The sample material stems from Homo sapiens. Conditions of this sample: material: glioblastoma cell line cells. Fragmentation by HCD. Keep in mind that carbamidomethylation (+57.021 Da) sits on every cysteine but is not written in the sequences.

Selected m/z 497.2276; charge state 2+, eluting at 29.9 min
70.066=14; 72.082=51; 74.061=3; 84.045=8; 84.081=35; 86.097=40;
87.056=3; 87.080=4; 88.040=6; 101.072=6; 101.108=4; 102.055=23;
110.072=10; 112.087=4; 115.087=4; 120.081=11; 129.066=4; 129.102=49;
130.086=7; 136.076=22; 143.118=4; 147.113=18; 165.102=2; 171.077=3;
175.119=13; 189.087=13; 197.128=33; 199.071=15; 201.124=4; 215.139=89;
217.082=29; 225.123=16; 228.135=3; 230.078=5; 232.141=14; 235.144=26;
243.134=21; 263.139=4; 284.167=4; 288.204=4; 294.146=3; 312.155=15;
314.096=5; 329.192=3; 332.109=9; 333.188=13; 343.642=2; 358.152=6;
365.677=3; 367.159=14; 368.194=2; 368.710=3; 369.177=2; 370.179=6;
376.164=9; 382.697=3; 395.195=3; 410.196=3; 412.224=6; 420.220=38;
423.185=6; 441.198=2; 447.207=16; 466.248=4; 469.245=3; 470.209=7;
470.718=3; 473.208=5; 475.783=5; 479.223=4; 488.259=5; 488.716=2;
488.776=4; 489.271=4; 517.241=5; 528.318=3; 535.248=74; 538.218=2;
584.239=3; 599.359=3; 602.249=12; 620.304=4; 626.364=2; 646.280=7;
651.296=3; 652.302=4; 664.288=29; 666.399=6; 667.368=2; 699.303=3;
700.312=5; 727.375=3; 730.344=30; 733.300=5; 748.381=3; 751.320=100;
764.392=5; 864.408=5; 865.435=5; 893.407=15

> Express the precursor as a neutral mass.
The m/z less the proton mass (1.00728), all multiplied by 2, is 992.441 Da.

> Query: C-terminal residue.
That is arginine (R).

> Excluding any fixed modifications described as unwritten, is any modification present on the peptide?
Yes, the peptide has deamidation on Q4.

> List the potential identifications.
ELSQ(+0.98)DSTGR 0.99

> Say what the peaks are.
Imm-T at 74.061 | Imm-E-H2O at 84.045 | Imm-L/I at 86.097 | Imm-D at 88.040 | a(1) at 102.055 | Imm-R-NH3 at 112.087 | int ST-H2O at 171.077 | y(1) at 175.119 | int ST at 189.087 | int SQ(+0.98)-H2O at 199.071 | int LS at 201.124 | a(2) at 215.139 | int SQ(+0.98) at 217.082 | b(2)-H2O at 225.123 | y(2) at 232.141 | b(2) at 243.134 | b(3)-H2O at 312.155 | int SQ(+0.98)D-H2O at 314.096 | int SQ(+0.98)D at 332.109 | y(3) at 333.188 | y(7)-H2O++ at 367.159 | y(7)++ at 376.164 | y(4) at 420.220 | b(4)-H2O at 441.198 | precursor-NH3++ at 488.716 | y(5)-H2O at 517.241 | y(5) at 535.248 | y(6)-H2O at 646.280 | y(6) at 664.288 | y(7) at 751.320 | y(8) at 864.408

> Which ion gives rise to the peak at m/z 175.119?
What appears at m/z 175.119 is y(1), namely the last residue (R), charge 1+.

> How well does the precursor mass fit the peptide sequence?
Taking 497.2278 as the calculated m/z, the error equals -0.4 ppm.

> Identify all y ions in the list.
y1, y2, y3, y4, y5, y6, y7 and y8.